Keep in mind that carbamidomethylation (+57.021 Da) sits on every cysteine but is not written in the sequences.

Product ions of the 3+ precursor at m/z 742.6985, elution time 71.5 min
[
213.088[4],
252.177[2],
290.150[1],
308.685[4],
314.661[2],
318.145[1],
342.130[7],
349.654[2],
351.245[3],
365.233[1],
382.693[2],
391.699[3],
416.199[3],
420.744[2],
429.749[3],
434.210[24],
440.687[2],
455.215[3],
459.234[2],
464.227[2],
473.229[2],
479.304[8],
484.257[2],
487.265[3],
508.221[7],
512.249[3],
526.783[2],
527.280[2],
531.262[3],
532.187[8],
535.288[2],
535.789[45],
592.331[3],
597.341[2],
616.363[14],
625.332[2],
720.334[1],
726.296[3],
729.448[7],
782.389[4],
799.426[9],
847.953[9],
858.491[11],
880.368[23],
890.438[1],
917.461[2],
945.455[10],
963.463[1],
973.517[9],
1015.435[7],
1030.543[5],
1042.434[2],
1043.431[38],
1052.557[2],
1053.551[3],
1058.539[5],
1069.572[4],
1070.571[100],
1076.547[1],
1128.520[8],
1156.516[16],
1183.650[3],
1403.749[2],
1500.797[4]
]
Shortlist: {"DR(+6)SS(ph)PPPGYIPDELHQVAR(+6)": 0.80, "DR(+6)S(ph)SPPPGYIPDELHQVAR(+6)": 0.15}
Protein: Mitogen-activated protein kinase kinase kinase 2 (MAP3K2, Q9Y2U5)
Species: Homo sapiens
Identified fragments, taking the likeliest candidate: y9 = 1070.57, y9^2 = 535.79, b9 = 1043.43, b4-H3PO4 = 434.21, b8 = 880.37, b10 = 1156.52, y5 = 616.36, y7 = 858.49, b9-H3PO4 = 945.46, y8 = 973.52, y15^2 = 847.95, y14^2 = 799.43, y4 = 479.30, a10 = 1128.52, b4 = 532.19, internal PDE = 342.13, a9 = 1015.44, y6 = 729.45, b10-H3PO4 = 1058.54, y5^2 = 308.69, b8-H3PO4 = 782.39, internal PD = 213.09, y13 = 1500.80, b5-H3PO4 = 531.26, y9-NH3 = 1053.55, y7^2 = 429.75, y3 = 351.25, y8^2 = 487.27, y10 = 1183.65, b8-H3PO4^2 = 391.70, b6 = 726.30, internal PPPGY = 512.25, internal IPDE = 455.22, y10^2 = 592.33, b9-H3PO4^2 = 473.23, b8^2 = 440.69, internal PPPGYI = 625.33, y2 = 252.18, b6-H3PO4^2 = 314.66, y7-H2O^2 = 420.74, y9-NH3^2 = 527.28, y9-H2O^2 = 526.78, y12 = 1403.75, y9-H2O = 1052.56, internal PGY = 318.15, internal PDELHQ = 720.33

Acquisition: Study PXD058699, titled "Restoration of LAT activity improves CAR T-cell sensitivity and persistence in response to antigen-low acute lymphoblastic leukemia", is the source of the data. Species of origin: Homo sapiens. The study asks why CD22BBz CAR T-cells respond poorly to antigen-low leukemia, using SILAC phosphoproteomics. CD22BBz CAR Jurkat cells were co-incubated for 15 minutes with NALM6 cells expressing wild-type or low CD22. Heavy and light CAR-Jurkat cells were mixed per replicate, with label-flip in two of four replicates. The sample: strain: Jurkat (CD22BBz CAR clone) co-incubated with NALM6; material: cells; time: 15 min co-incubation; extract: phosphopeptides (TiO2 and Fe-NTA enrichment); fraction: high pH fraction 11. The enzyme used for digestion was trypsin. Spectra were acquired by HCD fragmentation; the instrument was Q Exactive HF-X.